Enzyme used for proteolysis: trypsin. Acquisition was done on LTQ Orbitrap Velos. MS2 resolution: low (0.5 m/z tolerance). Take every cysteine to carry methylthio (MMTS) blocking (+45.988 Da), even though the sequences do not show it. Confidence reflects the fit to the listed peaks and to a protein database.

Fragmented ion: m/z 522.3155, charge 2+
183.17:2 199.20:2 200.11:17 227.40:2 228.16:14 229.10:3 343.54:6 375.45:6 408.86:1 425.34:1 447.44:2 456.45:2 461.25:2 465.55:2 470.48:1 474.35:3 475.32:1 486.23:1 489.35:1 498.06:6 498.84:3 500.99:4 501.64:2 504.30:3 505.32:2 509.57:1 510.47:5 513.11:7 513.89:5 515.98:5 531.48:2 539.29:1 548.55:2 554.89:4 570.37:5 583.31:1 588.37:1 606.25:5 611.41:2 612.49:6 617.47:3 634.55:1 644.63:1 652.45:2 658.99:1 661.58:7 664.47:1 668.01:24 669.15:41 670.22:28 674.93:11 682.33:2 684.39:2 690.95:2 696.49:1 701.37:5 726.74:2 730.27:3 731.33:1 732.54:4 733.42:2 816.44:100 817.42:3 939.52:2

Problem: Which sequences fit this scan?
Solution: NIFVNIPVK
Conf.: 99%
Close rivals: n/a

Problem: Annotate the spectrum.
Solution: 200.11 -> a2, 228.16 -> b2, 474.35 -> b4, 475.32 -> b4+i, 652.45 -> y6-NH3, 669.15 -> y6, 684.39 -> b6-NH3, 701.37 -> b6, 816.44 -> y7, 817.42 -> y7+i

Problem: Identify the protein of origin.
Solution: Vitellogenin (V9HZ14), residues 1247 to 1255 (other genes whose proteins hold it: 4).